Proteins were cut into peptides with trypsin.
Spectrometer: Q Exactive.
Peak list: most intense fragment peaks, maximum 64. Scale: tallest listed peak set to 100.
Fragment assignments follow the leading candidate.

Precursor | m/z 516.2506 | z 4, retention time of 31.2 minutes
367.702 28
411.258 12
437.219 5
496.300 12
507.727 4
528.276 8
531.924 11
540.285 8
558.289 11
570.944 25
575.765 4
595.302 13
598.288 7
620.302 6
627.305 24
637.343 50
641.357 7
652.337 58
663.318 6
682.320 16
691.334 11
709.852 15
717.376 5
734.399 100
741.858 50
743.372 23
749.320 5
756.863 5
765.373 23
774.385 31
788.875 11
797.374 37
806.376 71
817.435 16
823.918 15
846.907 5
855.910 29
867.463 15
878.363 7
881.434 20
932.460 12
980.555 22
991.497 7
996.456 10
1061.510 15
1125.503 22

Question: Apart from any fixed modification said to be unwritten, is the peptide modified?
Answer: Yes (oxidation on M11).

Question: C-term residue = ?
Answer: Residue: arginine (R).

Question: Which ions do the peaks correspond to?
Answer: {"y6++": 367.70, "y4": 540.29, "y14+++": 570.94, "y10-CH4SO++": 595.30, "y10++": 627.31, "y5": 637.34, "b6-H2O": 663.32, "y11-H2O++": 682.32, "y11++": 691.33, "y12-CH4SO++": 709.85, "y6-NH3": 717.38, "y6": 734.40, "y12++": 741.86, "y13-H2O++": 797.37, "y13++": 806.38, "y7-CH4SO": 817.44, "y14-CH4SO++": 823.92, "y14-H2O++": 846.91, "y14++": 855.91, "y7": 881.43, "y8-CH4SO": 932.46, "y8": 996.46, "y9-CH4SO": 1061.51, "y9": 1125.50}

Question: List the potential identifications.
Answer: FGFVETQKEDM(ox)PPEHVR - 99%

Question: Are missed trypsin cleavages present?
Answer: The count is 1, after K8.

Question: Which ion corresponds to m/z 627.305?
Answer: For m/z 627.305, the assignment is y10++: the last 10 residues (KEDMPPEHVR), charge 2+.